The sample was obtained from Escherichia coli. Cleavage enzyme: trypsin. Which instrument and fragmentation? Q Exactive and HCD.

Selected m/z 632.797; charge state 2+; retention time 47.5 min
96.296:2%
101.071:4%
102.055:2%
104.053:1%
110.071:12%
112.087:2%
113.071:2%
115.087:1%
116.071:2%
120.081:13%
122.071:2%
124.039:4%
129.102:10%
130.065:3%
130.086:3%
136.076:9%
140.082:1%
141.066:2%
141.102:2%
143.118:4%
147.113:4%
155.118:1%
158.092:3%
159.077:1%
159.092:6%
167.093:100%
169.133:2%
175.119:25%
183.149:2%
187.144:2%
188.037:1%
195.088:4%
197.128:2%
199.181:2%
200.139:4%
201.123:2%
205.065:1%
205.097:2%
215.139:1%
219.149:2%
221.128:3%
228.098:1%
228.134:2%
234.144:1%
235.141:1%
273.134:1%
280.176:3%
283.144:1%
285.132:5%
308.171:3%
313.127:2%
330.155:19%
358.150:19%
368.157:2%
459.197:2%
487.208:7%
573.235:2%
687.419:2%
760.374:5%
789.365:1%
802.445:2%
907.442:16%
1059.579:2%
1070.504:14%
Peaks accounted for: {"a1": 167.093, "y1": 175.119, "b2": 358.150, "a2": 330.155, "y7": 907.442, "y8": 1070.504, "imm F": 120.081, "imm H": 110.071, "imm Y": 136.076, "b3-H2O": 487.208, "imm W": 159.092, "y6": 760.374, "internal-IN-CO": 200.139, "b1": 195.088, "y1-NH3": 158.092, "imm R-NH3": 112.087, "internal-IN": 228.134, "internal-FG": 205.097, "y3-NH3": 459.197, "internal-YFG": 368.157, "y4-NH3": 573.235, "b6": 789.365}
Best hit: [Carbamidomethyl]-HYFGINWDR (prob. 50%); else H[Carbamidomethyl]YFGINWDR (prob. 40%)
These differ only in where the modification sits.
Protein match: Proline--tRNA ligase (proS, Q8X8W2)
Residues: 369-377
Species: Escherichia coli
Precursor neutral mass: 1263.579 Da